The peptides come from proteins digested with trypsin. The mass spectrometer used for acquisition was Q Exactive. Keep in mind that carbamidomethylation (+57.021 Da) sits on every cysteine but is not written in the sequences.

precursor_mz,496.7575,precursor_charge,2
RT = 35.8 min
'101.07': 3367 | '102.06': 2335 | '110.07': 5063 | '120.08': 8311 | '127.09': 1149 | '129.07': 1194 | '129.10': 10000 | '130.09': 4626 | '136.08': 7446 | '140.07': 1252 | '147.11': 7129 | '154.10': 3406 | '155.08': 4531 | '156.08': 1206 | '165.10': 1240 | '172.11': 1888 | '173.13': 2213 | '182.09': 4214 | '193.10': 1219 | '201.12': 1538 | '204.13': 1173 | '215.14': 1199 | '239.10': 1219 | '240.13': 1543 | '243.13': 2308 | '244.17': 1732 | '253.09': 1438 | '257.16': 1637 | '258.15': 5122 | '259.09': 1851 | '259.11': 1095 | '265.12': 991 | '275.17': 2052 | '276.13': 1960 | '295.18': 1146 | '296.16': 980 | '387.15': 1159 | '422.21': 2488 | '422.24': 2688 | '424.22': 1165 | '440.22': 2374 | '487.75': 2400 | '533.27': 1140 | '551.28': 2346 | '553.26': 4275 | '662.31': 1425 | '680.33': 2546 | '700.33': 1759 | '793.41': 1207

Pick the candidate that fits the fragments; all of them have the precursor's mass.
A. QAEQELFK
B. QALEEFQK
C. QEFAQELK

B, namely QALEEFQK. Matched b and y ions by option: 2 for A, 6 for B and 1 for C.

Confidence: confident
Identified fragments: 147.11 -> y1 +K, 275.17 -> y2 +Q, 422.24 -> y3 +F, 551.28 -> y4 +E, 680.33 -> y5 +E, 793.41 -> y6 +L, 129.10 -> y1-18, 130.09 -> y1-17, 257.16 -> y2-18, 258.15 -> y2-17, 533.27 -> y4-18, 662.31 -> y5-18, 182.09 -> b2-18, 295.18 -> b3-18, 296.16 -> b3-17, 424.22 -> b4-18, 553.26 -> b5-18, 700.33 -> b6-18, 101.07 -> a1, 172.11 -> a2, 487.75 -> parent-18^2+, 215.14 -> int LE-28, 243.13 -> int LE, 259.09 -> int EE, 276.13 -> int FQ, 102.06 -> imm. E, 120.08 -> imm. F